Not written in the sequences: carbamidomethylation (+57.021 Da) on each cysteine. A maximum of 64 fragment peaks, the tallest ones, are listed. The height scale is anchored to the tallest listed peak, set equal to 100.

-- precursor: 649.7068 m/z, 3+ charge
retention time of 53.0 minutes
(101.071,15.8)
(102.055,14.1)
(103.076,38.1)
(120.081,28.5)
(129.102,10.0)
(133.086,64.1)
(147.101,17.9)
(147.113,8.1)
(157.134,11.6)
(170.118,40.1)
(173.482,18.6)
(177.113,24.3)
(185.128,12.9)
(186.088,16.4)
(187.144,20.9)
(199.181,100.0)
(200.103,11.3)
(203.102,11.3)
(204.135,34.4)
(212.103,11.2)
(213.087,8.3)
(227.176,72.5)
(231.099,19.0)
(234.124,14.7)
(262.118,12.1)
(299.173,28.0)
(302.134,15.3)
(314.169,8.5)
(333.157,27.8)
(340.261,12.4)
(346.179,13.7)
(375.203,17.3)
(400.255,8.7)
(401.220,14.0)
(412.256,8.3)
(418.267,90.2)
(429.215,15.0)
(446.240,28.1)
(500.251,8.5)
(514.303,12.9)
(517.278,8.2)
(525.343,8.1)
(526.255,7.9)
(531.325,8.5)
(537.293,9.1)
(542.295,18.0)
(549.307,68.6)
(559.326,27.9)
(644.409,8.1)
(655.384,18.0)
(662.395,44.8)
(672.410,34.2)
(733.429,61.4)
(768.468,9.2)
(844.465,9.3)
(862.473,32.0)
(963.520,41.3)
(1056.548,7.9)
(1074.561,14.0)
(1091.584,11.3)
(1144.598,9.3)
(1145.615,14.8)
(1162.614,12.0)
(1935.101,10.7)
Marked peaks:
- 199.181: a2
- 418.267: y3
- 227.176: b2
- 549.307: y4
- 733.429: y6
- 662.395: y5
- 963.520: y8
- 204.135: y2
- 672.410: b6
- 862.473: y7
- 120.081: imm F
- 446.240: internal LANF
- 299.173: internal LAN
- 333.157: internal ANF
- 231.099: internal TE
- 655.384: b6-NH3
- 375.203: internal NFL
- 186.088: internal AN
- 101.071: imm Q
- 302.134: internal TEA
- 234.124: internal NF-CO
- 102.055: imm E
- 1074.561: y9-NH3
- 346.179: internal MK(hib)
- 185.128: internal LA
- 340.261: b3
- 262.118: internal NF
- 1162.614: y10
- 157.134: internal LA-CO
- 1091.584: y9
- 200.103: internal AQ
- 203.102: internal TE-CO
- 129.102: y1-H2O
- 1144.598: y10-H2O
- 844.465: y7-H2O
- 768.468: b7-NH3
- 537.293: y9-H2O++
- 400.255: y3-H2O
- 412.256: internal LLAN
- 213.087: internal TE-H2O
- 147.113: y1
- 525.343: b5
Ranked matches: {"ILLANFLAQTEALMK(hib)GK": "90%"}
Explained intensity: 72% | Cleavages seen: 14 of 16 | Neutral mass: 1946.099 Da

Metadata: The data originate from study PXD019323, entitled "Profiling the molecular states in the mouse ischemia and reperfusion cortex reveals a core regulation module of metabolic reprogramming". The sample was sourced from Mus musculus. Enzyme used for proteolysis: trypsin. Mass spectrometer: Q Exactive Plus. Fragmentation method: HCD.